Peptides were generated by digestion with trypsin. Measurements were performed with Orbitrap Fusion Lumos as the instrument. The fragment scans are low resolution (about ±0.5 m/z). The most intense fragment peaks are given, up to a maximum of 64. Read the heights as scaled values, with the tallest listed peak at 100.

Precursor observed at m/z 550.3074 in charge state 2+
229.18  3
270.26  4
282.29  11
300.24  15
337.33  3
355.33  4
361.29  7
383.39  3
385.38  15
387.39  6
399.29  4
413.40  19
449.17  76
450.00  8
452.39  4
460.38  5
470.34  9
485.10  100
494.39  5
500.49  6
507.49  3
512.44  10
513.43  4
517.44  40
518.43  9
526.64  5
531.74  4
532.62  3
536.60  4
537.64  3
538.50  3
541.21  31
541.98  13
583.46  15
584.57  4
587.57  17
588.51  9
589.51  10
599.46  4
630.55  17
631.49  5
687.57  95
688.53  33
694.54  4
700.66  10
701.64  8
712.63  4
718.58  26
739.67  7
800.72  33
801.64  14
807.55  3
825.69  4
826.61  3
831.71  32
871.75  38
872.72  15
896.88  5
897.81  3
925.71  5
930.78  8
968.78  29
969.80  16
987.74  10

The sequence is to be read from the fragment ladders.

For precursor m/z 550.3074 and charge 2+: neutral mass 1098.600 Da.

y series, reading in from the C-terminus, initial value water plus a proton (19.018):
y2 361.29: +342.27 = a gap, perhaps R + W
y3 460.38: +99.09 = V
y4 517.44: +57.06 = G
y5 630.55: +113.11 = L/I
y6 687.57: +57.02 = G
y7 800.72: +113.15 = L/I
y8 871.75: +71.03 = A
y9 968.78: +97.03 = P
How far from the last y ion to MH+? 130.83 = M

Reading from the N-terminal end, the b series starts at a proton (1.007):
b2 229.18: +228.17 = a gap, perhaps D + L/I, or E + V, or M + P, or N + N
b3 300.24: +71.06 = A
b4 413.40: +113.16 = L/I
b5 470.34: +56.94 = G
b6 583.46: +113.12 = L/I
b? 739.67: +156.21 = a gap, perhaps R, or G + V
b? 925.71: +186.04 = W
(MH+ - H2O) less the final b ion: 155.89 = R

Matched to MPALGLGVWR, 1098.601 Da calc. The masses do not tell L from I, so that choice is not read from the ladders.

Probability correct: 0.99
Fragment annotation:
* 361.29 = y2
* 460.38 = y3
* 517.44 = y4
* 630.55 = y5
* 687.57 = y6
* 800.72 = y7
* 871.75 = y8
* 968.78 = y9
* 485.10 = y9²⁺
* 229.18 = b2
* 300.24 = b3
* 413.40 = b4
* 470.34 = b5
* 583.46 = b6
* 739.67 = b8
* 925.71 = b9
* 500.49 = y4-NH3
* 282.29 = b3-H2O
* 452.39 = b5-H2O
* 385.38 = a4
* 541.21 = parent-H2O²⁺
* 518.43 = y4+i
* 584.57 = b6+i
* 631.49 = y5+i
* 688.53 = y6+i
* 801.64 = y7+i
* 872.72 = y8+i
* 969.80 = y9+i